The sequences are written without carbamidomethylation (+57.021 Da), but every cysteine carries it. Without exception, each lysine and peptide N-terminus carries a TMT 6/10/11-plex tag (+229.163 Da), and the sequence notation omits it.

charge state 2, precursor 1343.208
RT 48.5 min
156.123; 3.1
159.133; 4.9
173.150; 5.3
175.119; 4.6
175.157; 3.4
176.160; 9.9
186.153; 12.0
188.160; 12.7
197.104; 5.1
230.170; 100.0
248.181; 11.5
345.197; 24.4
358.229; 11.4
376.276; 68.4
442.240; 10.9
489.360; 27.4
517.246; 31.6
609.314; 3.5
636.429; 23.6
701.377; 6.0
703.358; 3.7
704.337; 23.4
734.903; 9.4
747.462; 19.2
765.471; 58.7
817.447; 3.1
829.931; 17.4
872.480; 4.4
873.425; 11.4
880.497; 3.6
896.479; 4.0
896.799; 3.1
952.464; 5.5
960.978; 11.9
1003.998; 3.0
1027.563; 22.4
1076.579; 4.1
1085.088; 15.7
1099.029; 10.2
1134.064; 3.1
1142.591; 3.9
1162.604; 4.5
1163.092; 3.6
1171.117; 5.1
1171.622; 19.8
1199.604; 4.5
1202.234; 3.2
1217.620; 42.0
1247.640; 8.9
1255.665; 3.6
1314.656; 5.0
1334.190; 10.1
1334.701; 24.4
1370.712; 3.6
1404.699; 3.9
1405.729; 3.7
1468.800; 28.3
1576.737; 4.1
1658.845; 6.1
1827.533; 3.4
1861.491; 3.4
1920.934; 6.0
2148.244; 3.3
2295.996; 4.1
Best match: DGDKNNDGRIDFDEFLK (confident, 99%)
Modifications: only the fixed ones | Elemental formula: C109[13C]12H188N27[15N]3O38 | Precursor neutral mass: 2684.401 Da | Residues whose order the peaks leave open: G2-D3, K4-D7, G8-R9
Peak assignments:
tag ion 230.170
b1 345.197
y1 376.276
int. DGRI 442.240
y2 489.360
b3 517.246
y3 636.429
int. DKNN 701.377
y10^2 734.903
y4-H2O 747.462
y4 765.471
b11^2 829.931
y5 880.497
b13-NH3^2 952.464
b13^2 960.978
y6 1027.563
y14-NH3^2 1076.579
y14^2 1085.088
b15^2 1099.029
y7 1142.591
y16-NH3^2 1162.604
y16^2 1171.117
b7-H2O 1199.604
b7 1217.620
y8 1255.665
precursor-H2O^2 1334.190
precursor-NH3^2 1334.701
y10 1468.800
b11 1658.845
b13 1920.934

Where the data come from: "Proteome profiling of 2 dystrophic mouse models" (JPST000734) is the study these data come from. Taxon: Mus musculus. The sample: strain: C57BL/6 background; material: tibialis anterior muscle; health: mixed: healthy and Duchenne muscular dystrophy models; time: 16 weeks of age; multiplexed genotypes: wild type, mdx, mdx52 (3 mice each); fraction: IEF fraction 25. The peptides come from proteins digested with trypsin. Fragmentation: HCD; instrument: Q Exactive.